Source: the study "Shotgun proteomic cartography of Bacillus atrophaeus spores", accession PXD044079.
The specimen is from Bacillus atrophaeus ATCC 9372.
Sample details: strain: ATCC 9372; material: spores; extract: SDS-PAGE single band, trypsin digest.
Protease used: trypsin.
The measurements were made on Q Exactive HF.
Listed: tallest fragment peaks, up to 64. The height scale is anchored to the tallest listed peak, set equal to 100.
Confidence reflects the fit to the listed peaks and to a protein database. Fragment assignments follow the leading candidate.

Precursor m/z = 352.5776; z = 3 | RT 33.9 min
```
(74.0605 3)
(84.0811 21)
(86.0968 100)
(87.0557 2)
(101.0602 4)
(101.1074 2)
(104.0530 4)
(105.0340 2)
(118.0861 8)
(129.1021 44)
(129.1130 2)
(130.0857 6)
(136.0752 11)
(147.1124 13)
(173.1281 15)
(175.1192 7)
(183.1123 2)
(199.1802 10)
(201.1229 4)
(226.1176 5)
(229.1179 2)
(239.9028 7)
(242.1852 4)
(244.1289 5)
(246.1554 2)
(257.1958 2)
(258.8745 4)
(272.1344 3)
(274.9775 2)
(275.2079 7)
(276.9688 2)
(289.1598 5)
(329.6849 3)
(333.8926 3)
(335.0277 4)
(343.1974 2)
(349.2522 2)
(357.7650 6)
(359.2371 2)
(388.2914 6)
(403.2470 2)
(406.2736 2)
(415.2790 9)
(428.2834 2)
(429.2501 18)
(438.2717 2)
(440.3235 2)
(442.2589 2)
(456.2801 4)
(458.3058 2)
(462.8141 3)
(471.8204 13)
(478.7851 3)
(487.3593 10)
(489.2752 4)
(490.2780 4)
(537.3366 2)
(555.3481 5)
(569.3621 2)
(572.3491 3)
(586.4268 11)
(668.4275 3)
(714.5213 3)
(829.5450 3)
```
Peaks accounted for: immonium L/I 86.10, y1-H2O 129.10, immonium K-NH3 84.08, y1 147.11, y8++ 471.82, y5 586.43, y4 487.36, a2 199.18, y7++ 415.28, y2 275.21, y6++ 357.77, y1-NH3 130.09, y3 388.29, int(DK) 244.13, int(IK) 242.19, int(LDKV) 456.28, int(LD-CO) 201.12, y1++ 74.06, y6 714.52, y7 829.55, y8-H2O++ 462.81, b6 668.43, int(LD) 229.12, y2-H2O 257.20, int(DKV) 343.20, immonium K 101.11, y7-H2O++ 406.27, int(KVVI) 440.32, y6-NH3++ 349.25, b5 569.36
Top candidate: ILDKVVIKK
Reliability: 99%
Modified residues: none
Chemical formula: C50H94N12O12
Precursor error: -0.4 ppm
Share of listed intensity explained: 68%
Cleavages seen: 8 of 8
Protein match: DNA ligase (ligA, A0ABN3Z7M8)
Protein positions: 367-375
Organism: Bacillus atrophaeus
Order taken from the database: none